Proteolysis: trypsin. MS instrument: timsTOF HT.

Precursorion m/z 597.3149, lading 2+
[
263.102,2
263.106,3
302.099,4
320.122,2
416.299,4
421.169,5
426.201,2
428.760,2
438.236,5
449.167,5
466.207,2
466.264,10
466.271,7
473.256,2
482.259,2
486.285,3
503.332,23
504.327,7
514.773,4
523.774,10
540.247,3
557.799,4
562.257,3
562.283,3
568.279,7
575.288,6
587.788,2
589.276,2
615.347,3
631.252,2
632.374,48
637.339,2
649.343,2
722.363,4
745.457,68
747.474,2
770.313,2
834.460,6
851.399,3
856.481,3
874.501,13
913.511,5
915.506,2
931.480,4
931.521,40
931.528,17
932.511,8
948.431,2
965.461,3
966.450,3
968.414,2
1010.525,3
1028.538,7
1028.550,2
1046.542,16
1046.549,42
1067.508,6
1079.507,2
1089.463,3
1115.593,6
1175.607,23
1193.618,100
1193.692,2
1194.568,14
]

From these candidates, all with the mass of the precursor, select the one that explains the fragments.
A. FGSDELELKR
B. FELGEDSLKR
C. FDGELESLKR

Option C: FDGELESLKR.

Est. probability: 0.99
Assignments: 263.102: b2, 302.099: int. DGE, 320.122: b3, 416.299: y3, 421.169: a4, 449.167: b4, 466.264: y8^2+, 503.332: y4, 514.773: y9-H2O^2+, 523.774: y9^2+, 562.257: b5, 615.347: y5-NH3, 632.374: y5, 745.457: y6, 856.481: y7-H2O, 874.501: y7, 913.511: y8-H2O, 931.521: y8, 1028.538: y9-H2O, 1046.549: y9, 1193.618: precursor